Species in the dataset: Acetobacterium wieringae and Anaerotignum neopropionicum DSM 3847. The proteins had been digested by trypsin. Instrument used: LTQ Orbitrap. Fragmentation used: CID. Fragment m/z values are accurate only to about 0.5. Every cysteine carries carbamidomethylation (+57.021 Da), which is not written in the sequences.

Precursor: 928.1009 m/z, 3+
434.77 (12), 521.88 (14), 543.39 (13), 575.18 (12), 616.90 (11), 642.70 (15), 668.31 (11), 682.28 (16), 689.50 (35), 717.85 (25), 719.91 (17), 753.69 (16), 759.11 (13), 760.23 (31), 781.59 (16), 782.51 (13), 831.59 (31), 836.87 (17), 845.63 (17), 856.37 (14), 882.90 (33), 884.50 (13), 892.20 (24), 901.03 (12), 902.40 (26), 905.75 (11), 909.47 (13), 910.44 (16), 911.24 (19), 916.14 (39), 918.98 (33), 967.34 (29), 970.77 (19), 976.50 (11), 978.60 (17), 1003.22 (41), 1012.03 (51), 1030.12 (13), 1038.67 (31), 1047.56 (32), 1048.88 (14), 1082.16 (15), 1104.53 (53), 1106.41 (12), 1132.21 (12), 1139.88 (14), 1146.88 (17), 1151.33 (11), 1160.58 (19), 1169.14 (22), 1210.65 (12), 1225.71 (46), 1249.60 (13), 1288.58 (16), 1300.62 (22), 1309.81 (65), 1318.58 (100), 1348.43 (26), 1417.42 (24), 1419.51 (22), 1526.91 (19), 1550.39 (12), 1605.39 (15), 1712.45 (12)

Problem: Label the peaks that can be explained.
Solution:
y(4) 575.18
y(5) 689.50
y(6) 760.23
y(7) 831.59
y(8) 902.40
y(12) 1348.43
y(13) 1419.51
y(20)++ 1106.41
b(12)++ 682.28
b(13)++ 717.85
b(18)++ 976.50
b(19)++ 1012.03
b(20)++ 1047.56
b(21)++ 1104.53
b(22)++ 1169.14
b(23)++ 1225.71
b(24)++ 1318.58
b(18)-H2O++ 967.34

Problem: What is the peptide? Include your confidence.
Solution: {"NDKVDAYMNQALATTDEAAANELWK": "99%"}

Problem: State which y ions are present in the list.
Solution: y4, y5, y6, y7, y8, y12, y13 and y20.

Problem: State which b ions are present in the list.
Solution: b12, b13, b18, b19, b20, b21, b22, b23 and b24.

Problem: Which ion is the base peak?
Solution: m/z 1318.58 represents b(24)++, namely the first 24 residues (NDKVDAYMNQALATTDEAAANELW), charge 2+.

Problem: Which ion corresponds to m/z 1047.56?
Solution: mz=1047.56; ion=b(20)++; description=the first 20 residues (NDKVDAYMNQALATTDEAAA), charge 2+